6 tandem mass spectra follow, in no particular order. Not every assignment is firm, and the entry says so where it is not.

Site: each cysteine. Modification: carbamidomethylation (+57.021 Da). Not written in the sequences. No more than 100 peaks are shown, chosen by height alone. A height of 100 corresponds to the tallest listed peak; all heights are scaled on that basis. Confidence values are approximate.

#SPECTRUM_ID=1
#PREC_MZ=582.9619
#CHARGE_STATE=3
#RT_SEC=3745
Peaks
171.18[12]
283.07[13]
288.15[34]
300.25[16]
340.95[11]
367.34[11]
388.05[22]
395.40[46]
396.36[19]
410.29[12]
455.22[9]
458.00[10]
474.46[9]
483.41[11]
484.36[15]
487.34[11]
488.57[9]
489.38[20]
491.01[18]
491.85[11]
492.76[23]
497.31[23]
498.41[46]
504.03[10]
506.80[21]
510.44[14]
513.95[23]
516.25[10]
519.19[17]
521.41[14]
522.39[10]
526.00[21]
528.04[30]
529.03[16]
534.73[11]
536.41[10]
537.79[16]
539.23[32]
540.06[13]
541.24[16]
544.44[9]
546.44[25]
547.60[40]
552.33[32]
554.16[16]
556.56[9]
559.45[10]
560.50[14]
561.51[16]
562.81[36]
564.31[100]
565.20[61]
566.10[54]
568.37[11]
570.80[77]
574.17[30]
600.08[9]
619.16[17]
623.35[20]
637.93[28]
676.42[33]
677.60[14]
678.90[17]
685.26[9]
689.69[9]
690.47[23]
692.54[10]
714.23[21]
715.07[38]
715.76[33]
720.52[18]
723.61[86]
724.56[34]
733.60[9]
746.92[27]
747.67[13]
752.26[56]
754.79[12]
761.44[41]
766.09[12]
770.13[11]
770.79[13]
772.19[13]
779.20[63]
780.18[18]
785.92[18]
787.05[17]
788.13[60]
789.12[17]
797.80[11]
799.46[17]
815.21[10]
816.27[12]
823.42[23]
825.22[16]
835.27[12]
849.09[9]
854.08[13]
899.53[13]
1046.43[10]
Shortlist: {"VAEPILETM(ox)ADSWIR": 0.99}
PTMs: oxidation on M9 | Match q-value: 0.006
Peaks accounted for: y2 (288.15), y8^2+ (498.41), b10^2+ (536.41), y9^2+ (562.81), y10^2+ (619.16), b6 (623.35), b7 (752.26)

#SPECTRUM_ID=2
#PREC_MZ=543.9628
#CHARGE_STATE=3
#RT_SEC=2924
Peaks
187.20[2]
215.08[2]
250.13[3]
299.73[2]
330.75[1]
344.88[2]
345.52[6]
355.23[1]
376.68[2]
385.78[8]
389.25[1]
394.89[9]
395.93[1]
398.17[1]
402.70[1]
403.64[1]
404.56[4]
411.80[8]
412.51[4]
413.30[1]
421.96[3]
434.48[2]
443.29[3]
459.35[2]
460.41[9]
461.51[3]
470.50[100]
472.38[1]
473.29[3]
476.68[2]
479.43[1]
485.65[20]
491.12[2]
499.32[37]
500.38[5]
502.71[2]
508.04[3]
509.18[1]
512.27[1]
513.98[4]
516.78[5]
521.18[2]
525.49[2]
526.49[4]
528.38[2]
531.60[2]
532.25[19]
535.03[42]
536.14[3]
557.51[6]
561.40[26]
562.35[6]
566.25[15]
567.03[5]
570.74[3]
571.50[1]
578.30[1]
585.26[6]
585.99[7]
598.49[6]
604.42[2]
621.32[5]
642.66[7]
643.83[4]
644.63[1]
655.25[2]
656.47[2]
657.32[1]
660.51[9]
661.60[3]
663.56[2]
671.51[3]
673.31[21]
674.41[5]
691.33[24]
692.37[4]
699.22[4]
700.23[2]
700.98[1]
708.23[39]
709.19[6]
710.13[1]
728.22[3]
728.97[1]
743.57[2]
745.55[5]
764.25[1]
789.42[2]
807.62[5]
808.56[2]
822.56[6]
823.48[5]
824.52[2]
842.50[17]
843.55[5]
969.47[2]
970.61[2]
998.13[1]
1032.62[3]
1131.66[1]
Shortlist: {"QFITGGSPPFVPNLR": 0.99}
PTMs: none | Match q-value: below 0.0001
Peaks accounted for: b8-H2O^2+ (385.78), b8^2+ (394.89), y7^2+ (421.96), b9^2+ (443.29), y8^2+ (470.50), b4-NH3 (473.29), y4 (499.32), y4 isotope (500.38), y9^2+ (513.98), b10^2+ (516.78), b11^2+ (566.25), y5 (598.49), y12^2+ (621.32), b7-H2O (673.31), b7-H2O isotope (674.41), b7 (691.33), b7 isotope (692.37), y6 (745.55), y7 (842.50), y7 isotope (843.55), b10 (1032.62)

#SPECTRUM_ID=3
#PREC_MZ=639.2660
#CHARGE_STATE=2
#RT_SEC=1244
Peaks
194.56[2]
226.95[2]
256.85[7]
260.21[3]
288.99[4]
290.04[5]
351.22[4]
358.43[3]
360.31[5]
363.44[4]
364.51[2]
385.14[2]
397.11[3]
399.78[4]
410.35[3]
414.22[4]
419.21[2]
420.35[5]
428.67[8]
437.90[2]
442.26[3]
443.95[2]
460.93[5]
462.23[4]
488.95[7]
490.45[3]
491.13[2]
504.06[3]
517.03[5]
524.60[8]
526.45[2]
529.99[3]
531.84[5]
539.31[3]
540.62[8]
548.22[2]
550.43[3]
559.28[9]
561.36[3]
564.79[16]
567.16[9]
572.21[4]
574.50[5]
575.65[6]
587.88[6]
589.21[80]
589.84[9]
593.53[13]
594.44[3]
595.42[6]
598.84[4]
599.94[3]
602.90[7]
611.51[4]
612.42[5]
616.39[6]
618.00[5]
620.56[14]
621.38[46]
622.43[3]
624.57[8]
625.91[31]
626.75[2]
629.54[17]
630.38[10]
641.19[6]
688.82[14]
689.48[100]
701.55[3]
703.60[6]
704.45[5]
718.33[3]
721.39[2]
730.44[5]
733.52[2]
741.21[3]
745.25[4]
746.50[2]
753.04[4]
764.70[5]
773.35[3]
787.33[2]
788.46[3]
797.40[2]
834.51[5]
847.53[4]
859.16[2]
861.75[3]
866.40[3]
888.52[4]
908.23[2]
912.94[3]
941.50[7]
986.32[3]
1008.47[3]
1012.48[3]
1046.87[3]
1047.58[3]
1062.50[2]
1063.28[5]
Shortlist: no confident match

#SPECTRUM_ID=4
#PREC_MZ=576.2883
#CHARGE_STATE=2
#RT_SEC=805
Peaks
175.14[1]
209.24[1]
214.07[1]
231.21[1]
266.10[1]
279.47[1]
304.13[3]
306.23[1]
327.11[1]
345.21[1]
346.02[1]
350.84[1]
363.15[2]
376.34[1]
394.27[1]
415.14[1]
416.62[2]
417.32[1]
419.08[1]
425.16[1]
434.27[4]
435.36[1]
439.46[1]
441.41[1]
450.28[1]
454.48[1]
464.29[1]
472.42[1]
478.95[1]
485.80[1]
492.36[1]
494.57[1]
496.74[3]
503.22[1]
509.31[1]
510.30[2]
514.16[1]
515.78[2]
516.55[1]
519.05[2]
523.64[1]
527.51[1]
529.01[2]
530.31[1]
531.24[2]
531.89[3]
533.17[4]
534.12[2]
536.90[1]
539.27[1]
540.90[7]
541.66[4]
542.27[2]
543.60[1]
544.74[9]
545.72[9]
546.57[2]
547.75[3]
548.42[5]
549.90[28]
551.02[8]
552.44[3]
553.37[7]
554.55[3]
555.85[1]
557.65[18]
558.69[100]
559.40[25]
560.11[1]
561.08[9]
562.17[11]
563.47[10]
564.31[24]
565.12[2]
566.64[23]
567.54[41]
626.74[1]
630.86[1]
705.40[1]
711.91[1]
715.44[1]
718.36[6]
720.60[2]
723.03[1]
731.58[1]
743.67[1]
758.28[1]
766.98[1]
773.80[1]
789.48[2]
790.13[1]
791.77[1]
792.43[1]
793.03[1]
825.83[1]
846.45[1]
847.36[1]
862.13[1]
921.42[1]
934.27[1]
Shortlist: no reliable match

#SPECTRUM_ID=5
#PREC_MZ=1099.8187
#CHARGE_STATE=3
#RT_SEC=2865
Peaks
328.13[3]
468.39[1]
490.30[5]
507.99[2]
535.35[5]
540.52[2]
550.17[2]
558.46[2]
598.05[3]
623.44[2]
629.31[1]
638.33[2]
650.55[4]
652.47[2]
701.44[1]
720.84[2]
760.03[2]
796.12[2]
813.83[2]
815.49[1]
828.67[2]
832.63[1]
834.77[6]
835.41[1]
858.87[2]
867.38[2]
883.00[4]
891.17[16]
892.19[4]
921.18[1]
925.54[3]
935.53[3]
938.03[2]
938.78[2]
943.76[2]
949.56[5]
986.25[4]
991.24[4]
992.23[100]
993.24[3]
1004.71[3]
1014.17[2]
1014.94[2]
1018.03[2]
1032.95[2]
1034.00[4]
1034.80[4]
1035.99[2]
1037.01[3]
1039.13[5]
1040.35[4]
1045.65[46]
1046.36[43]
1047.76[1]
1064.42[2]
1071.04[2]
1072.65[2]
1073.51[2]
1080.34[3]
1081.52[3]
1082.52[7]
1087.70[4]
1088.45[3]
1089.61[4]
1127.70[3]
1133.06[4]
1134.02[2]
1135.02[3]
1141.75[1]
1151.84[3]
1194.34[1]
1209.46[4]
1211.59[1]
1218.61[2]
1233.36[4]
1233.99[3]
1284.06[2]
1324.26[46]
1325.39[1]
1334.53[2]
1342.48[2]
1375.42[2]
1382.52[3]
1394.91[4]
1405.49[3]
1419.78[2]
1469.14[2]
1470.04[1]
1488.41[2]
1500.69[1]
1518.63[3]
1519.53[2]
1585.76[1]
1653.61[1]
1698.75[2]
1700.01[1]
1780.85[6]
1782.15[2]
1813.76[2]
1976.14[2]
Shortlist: unknown

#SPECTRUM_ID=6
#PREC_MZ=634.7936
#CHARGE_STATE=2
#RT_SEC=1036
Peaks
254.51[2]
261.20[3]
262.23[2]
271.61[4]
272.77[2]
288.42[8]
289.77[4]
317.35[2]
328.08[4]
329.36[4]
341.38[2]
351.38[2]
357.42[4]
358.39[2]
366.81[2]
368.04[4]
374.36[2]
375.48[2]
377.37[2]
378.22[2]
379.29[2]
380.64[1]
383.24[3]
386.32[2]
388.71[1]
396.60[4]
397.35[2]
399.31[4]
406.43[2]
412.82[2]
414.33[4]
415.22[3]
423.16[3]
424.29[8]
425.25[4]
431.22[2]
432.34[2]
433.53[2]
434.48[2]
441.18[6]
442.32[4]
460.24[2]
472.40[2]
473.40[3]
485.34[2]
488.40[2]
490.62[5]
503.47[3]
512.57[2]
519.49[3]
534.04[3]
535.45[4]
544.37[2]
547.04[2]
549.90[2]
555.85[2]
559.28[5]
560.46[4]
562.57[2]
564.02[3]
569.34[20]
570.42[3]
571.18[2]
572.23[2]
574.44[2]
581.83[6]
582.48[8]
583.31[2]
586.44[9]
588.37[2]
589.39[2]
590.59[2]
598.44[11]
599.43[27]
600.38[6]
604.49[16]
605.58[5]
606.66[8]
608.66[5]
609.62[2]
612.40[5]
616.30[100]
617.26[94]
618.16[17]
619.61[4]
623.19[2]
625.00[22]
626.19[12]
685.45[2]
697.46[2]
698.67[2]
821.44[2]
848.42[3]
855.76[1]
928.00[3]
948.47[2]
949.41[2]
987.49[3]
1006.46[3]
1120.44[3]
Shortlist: not identified

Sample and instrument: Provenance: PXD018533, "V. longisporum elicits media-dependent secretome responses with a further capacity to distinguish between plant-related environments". Organism(s): Verticillium longisporum. Protease used: trypsin. Fragmentation by CID; spectra measured on LTQ Orbitrap Velos. Expect fragment mass errors of up to 0.5 m/z.